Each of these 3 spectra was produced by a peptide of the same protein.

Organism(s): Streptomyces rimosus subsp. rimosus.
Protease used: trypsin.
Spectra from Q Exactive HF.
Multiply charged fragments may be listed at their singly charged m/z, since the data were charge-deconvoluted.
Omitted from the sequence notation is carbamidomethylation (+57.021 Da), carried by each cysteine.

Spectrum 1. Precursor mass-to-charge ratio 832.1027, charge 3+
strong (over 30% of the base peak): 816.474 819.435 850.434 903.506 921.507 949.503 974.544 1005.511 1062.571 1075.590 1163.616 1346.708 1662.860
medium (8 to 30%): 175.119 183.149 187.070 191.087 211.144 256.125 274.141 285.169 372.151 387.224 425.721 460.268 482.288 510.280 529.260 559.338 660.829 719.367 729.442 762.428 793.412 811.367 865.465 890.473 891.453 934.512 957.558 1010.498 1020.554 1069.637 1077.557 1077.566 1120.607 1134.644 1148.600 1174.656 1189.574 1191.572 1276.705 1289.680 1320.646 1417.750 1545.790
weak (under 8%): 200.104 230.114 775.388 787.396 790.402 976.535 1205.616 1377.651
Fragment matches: y10 1075.590, y8 903.506, b10 949.503, y9 974.544, y13 1346.708, b9 850.434, a10 921.507, y7 816.474, b14 1320.646, b6 510.280, y14 1417.750, y1 175.119, y6 729.442, y4 559.338, b8 793.412, b12 1148.600, b9^2+ 425.721, b11 1077.557, y11 1174.656, y12 1289.680, b3 285.169, y3 460.268, int QAGD 372.151, a6 482.288, a12 1120.607, b14^2+ 660.829, b17-H2O^2+ 787.396, int QA 200.104, b13 1205.616
Plausible peptides:
1. AGRPGAPWGVQAGDVTASSGLVWVR | 99%

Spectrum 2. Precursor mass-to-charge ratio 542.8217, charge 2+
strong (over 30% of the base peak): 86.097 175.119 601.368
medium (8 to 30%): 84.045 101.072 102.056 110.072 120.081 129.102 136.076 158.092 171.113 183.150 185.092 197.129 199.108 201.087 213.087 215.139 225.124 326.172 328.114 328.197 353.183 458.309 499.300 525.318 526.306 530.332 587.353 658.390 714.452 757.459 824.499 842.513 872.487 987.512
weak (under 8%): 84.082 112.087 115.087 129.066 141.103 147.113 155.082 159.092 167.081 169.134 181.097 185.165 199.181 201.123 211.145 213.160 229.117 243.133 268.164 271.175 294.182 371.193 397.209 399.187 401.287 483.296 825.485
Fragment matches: immonium L/I 86.097, y1 175.119, y5 601.368, immonium Q 101.072, y6 714.452, a2 215.139, b3-H2O 353.183, y7 842.513, immonium E-H2O 84.045, a1 102.056, b2-H2O 225.124, y7-H2O 824.499, y4 530.332, y1-NH3 158.092, int AE 201.087, immonium R-NH3 112.087, y2-NH3 271.175, y3 401.287, b2 243.133, b3 371.193, y7-NH3 825.485
Plausible peptides:
1. ELQIAELLR | 99%

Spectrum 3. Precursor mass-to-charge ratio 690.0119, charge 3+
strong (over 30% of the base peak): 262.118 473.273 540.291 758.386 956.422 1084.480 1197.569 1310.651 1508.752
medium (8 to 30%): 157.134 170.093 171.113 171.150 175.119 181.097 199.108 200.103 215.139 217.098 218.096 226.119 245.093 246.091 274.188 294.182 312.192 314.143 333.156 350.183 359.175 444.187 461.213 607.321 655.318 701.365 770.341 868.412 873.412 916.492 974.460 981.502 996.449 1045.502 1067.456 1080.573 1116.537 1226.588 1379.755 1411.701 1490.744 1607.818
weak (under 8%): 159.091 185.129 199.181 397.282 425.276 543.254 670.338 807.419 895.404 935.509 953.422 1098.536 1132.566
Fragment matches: y12 1508.752, y7 956.422, y9 1197.569, y8 1084.480, b2 262.118, y4 540.291, b7 758.386, y10 1310.651, b3 333.156, int PTI 312.192, y8-NH3 1067.456, int AQ 200.103, y6 770.341, int PTI-H2O 294.182, y11 1411.701, int PT 199.108, int PT-H2O 181.097, int PT-CO 171.113, y1 175.119, y5 655.318, y2 274.188, y13 1607.818, b4 461.213, b2-NH3 245.093, b4-NH3 444.187, y12-H2O 1490.744, int TI 215.139, immonium W 159.091, int PTII 425.276, b5-NH3 543.254
Plausible peptides:
1. FNAQVPTIIQWDDHEVR | 99%

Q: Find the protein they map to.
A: Alkaline phosphatase D (phoD2, A0ABY3ZCH2).

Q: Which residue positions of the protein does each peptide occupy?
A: AGRPGAPWGVQAGDVTASSGLVWVR (51-75), FNAQVPTIIQWDDHEVR (253-269), ELQIAELLR (407-415).

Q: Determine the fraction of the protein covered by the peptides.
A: The protein has 538 residues and they cover 51 of them (9%).